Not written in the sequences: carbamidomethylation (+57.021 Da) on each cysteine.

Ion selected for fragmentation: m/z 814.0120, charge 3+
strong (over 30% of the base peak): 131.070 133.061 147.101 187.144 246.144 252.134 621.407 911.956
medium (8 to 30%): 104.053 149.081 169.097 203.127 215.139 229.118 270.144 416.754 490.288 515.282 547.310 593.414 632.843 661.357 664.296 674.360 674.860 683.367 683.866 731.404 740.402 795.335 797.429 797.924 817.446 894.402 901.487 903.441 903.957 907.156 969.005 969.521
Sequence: CSDFSTTIDSSLTMVMGDDMVK (toss-up, 60%)
Neutral mass: 2439.014 Da
Fragment annotation:
795.335,y_7
664.296,y_6
894.402,y_8
104.053,imm. M

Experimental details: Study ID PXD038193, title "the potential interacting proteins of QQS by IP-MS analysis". The biological material was derived from Arabidopsis thaliana. Sample details: material: anthers; time: flower stage 12-15; genotype: wild type; extract: anti-FLAG immunoprecipitation. Proteins were subjected to digestion with trypsin. Fragmentation: HCD; instrument: LTQ.